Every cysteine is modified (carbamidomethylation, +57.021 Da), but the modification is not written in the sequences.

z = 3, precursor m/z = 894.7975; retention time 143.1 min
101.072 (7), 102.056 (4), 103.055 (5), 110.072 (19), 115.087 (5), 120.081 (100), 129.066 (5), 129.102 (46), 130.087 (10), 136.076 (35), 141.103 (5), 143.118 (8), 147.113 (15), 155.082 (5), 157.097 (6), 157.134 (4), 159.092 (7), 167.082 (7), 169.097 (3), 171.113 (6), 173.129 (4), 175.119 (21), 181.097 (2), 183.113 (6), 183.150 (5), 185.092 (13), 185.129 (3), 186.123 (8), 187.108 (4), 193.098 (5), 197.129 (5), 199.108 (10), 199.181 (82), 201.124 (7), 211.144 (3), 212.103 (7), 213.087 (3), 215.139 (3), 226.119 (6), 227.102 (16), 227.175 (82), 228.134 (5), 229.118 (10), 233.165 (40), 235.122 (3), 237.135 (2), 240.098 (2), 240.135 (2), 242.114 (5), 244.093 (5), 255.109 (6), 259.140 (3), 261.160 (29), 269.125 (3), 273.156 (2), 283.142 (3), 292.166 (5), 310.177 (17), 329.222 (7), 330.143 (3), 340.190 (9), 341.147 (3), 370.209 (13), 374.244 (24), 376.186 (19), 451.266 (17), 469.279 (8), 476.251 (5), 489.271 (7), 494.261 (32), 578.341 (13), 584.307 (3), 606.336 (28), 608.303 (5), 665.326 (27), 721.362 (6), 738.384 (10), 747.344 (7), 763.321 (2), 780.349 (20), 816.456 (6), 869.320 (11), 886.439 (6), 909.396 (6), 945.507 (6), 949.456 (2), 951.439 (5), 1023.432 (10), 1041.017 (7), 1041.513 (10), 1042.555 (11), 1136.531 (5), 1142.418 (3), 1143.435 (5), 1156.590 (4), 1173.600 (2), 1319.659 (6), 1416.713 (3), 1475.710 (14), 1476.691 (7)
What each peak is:
imm(E): 102.056
imm(H): 110.072
imm(F): 120.081
y_1-H2O: 129.102
y_1-NH3: 130.087
imm(Y): 136.076
y_1: 147.113
int(PS-CO): 157.097
int(PS-H2O): 167.082
int(PS): 185.092
int(GK): 186.123
y_3++: 199.108
a_2: 199.181
int(LD-CO): 201.124
int(NP): 212.103
int(DP): 213.087
int(PE): 227.102
b_2: 227.175
int(IN): 228.134
int(LD): 229.118
int(LF-CO): 233.165
int(VH): 237.135
int(PSG): 242.114
int(NE): 244.093
int(LF): 261.160
int(GNP): 269.125
int(SGK): 273.156
y_2-H2O: 292.166
y_2: 310.177
int(PEI): 340.190
int(PSGK): 370.209
b_3: 374.244
int(FLD): 376.186
int(PSGKV): 469.279
y_4-H2O: 476.251
int(LFLD): 489.271
y_4: 494.261
int(PSGKVH): 606.336
y_5: 608.303
y_6: 665.326
y_7-NH3: 763.321
y_7: 780.349
y_8: 909.396
y_9: 1023.432
y_19++: 1041.017
y_19++ isotope: 1041.513
y_10: 1136.531
y_13: 1475.710
Ranking:
1. ILFLDPSGKVHPEIINEN[Deamidated]GNPSYK (confidence 0.99)
Modified residues: deamidation on N18
Elemental formula: C122H188N30O38
Theoretical neutral mass: 2681.3701 Da
Precursor mass error: +0.2 ppm
Share of listed intensity explained: 75%
Bond coverage: 14 of 23

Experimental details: This sample is of Homo sapiens origin. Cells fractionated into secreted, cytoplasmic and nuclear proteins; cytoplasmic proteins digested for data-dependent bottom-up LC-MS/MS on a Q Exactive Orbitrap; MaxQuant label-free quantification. Sample conditions: strain: HUVEC (primary human umbilical vein endothelial cells); material: endothelial cells; extract: cytoplasmic protein fraction; treatment: untreated control; method: Q Exactive, data-dependent acquisition, label-free. Proteins were subjected to digestion with trypsin. Fragmentation: HCD.